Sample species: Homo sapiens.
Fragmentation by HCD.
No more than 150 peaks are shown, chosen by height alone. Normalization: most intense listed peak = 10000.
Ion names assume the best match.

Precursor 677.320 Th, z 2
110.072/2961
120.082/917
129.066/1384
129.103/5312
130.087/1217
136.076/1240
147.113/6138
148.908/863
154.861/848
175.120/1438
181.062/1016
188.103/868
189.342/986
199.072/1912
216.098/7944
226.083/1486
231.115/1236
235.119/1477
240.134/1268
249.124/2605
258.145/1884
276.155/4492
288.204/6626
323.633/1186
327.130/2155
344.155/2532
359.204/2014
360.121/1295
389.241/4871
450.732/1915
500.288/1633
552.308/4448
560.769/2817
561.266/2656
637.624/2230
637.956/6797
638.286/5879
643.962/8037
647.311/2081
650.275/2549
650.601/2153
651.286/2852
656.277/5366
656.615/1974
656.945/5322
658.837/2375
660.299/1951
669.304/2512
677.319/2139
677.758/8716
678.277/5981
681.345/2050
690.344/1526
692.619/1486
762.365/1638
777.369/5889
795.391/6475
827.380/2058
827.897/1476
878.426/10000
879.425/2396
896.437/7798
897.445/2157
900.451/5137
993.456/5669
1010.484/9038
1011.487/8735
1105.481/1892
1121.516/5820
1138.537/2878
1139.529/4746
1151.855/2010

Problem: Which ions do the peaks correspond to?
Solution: y1-H2O at 129.10, y1-NH3 at 130.09, imm. Y at 136.08, y1 at 147.11, a2 at 188.10, b2-NH3 at 199.07, b2 at 216.10, y2-H2O at 258.15, y2 at 276.16, b3-NH3 at 327.13, b3 at 344.16, y3 at 389.24, y4 at 552.31, y9-H2O²⁺ at 560.77, y9-H2O²⁺ isotope at 561.27, prec²⁺ at 677.32, y5 at 681.35, y6-H2O at 777.37, y6 at 795.39, y7-H2O at 878.43, y7-H2O isotope at 879.43, y7 at 896.44, y7 isotope at 897.45, y8-NH3 at 993.46, y8 at 1010.48, y8 isotope at 1011.49, y9-NH3 at 1121.52, y9 at 1138.54

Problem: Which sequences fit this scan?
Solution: TNQNTNEYLEK (confidence 0.99)